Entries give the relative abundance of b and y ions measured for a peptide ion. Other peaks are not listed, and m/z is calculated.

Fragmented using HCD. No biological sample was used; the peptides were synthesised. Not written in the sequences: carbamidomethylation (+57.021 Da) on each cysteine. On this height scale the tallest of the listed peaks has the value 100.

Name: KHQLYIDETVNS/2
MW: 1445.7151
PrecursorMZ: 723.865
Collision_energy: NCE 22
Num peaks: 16
220.093 93 y2
319.161 14 y3
394.220 7 b3
420.209 7 y4
507.304 21 b4
564.788 43 b9^2+
614.322 50 b10^2+
664.278 14 y6
670.367 14 b5
671.344 100 b11^2+
783.451 36 b6
898.478 14 b7
940.426 7 y8
1027.521 14 b8
1128.568 21 b9
1227.637 57 b10

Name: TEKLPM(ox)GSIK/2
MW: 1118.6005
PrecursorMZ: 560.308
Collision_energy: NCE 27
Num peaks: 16
147.113 10 y1
231.098 21 b2
260.197 3 y2
347.229 1 y3
359.193 16 b3
404.250 2 y4
445.262 58 y8^2+
472.277 47 b4
509.784 8 y9^2+
569.329 1 b5
648.339 100 y6
716.365 1 b6
761.423 39 y7
860.418 2 b8
889.518 30 y8
973.502 4 b9

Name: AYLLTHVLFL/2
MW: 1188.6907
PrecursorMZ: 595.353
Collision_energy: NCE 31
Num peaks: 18
132.102 45 y1
235.108 100 b2
279.170 99 y2
348.192 33 b3
392.254 1 y3
399.729 5 b7^2+
456.271 2 b8^2+
461.276 2 b4
491.323 2 y4
562.324 3 b5
628.382 11 y5
699.382 23 b6
729.429 20 y6
798.451 79 b7
842.513 24 y7
911.535 87 b8
955.598 38 y8
1058.603 21 b9

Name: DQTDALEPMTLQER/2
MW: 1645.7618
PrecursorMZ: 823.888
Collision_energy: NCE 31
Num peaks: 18
175.119 6 y1
244.093 17 b2
304.162 3 y2
345.140 5 b3
432.220 3 y3
460.167 5 b4
531.205 8 b5
545.304 4 y4
644.289 4 b6
646.352 4 y5
773.331 2 b7
777.392 2 y6
874.445 100 y7
1003.488 38 y8
1116.572 20 y9
1187.609 12 y10
1302.636 10 y11
1403.683 6 y12

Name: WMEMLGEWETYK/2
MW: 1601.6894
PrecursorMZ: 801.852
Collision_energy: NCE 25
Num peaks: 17
147.113 4 y1
310.176 7 y2
318.127 37 b2
411.224 11 y3
447.170 42 b3
540.266 7 y4
578.210 11 b4
691.294 14 b5
708.812 3 y11^2+
726.346 18 y5
855.388 11 y6
912.410 100 y7
1025.494 46 y8
1156.534 42 y9
1192.480 3 b9
1285.577 99 y10
1416.617 20 y11

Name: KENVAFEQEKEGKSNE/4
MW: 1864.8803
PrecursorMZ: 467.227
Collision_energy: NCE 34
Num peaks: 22
148.060 18 y1
258.145 15 b2
262.103 8 y2
271.650 3 b5^2+
349.135 6 y3
372.188 51 b3
396.198 3 y7^2+
442.205 5 y11^3+
460.720 2 y8^2+
471.256 100 b4
477.230 4 y4
524.749 12 y9^2+
534.252 12 y5
542.293 16 b5
589.270 24 y10^2+
662.804 51 y11^2+
663.294 39 y6
689.362 2 b6
698.323 6 y12^2+
791.389 10 y7
920.432 6 y8
1048.491 4 y9

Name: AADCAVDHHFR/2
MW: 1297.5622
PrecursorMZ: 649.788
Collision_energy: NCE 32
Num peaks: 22
143.081 24 b2
175.119 26 y1
258.108 23 b3
322.187 40 y2
418.139 18 b4
441.222 10 y7^2+
459.246 49 y3
489.176 14 b5
521.238 66 y8^2+
578.751 53 y9^2+
588.245 8 b6
596.305 100 y4
614.270 31 y10^2+
703.272 5 b7
711.332 85 y5
810.401 72 y6
840.331 12 b8
881.438 60 y7
977.389 10 b9
1041.468 23 y8
1124.458 6 b10
1156.495 24 y9

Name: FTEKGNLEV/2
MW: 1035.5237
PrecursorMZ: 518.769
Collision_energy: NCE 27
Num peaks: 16
118.086 50 y1
247.129 10 y2
249.123 29 b2
339.166 3 b6^2+
360.213 2 y3
378.166 2 b3
395.708 17 b7^2+
460.230 39 b8^2+
506.261 3 b4
563.282 1 b5
659.372 4 y6
677.325 33 b6
788.415 36 y7
790.409 100 b7
889.463 20 y8
919.452 63 b8

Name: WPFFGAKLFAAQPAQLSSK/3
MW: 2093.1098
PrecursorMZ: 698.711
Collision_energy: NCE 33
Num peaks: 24
147.113 6 y1
234.145 12 y2
284.139 7 b2
321.177 13 y3
365.708 16 y7^2+
431.208 8 b3
434.261 11 y4
562.320 10 y5
578.276 1 b4
618.832 2 b11^2+
633.357 9 y6
706.335 4 b6
730.409 100 y7
758.928 4 y15^2+
832.462 14 y16^2+
834.430 4 b7
858.468 7 y8
905.996 8 y17^2+
929.505 18 y9
947.514 3 b8
954.523 15 y18^2+
1000.542 13 y10
1147.611 14 y11
1260.695 7 y12

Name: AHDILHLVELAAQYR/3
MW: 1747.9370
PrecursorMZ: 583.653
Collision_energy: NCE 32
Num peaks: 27
175.119 11 y1
209.103 43 b2
324.130 12 b3
338.182 6 y2
344.182 100 b6^2+
400.724 65 b7^2+
437.214 12 b4
450.259 21 b8^2+
466.241 11 y3
514.780 46 b9^2+
537.278 39 y4
550.298 28 b5
571.322 12 b10^2+
600.330 14 y10^2+
606.840 4 b11^2+
608.315 63 y5
656.872 2 y11^2+
687.357 36 b6
713.414 2 y12^2+
721.399 46 y6
770.928 23 y13^2+
800.441 9 b7
850.442 80 y7
949.510 61 y8
1028.552 5 b9
1062.594 21 y9
1199.653 4 y10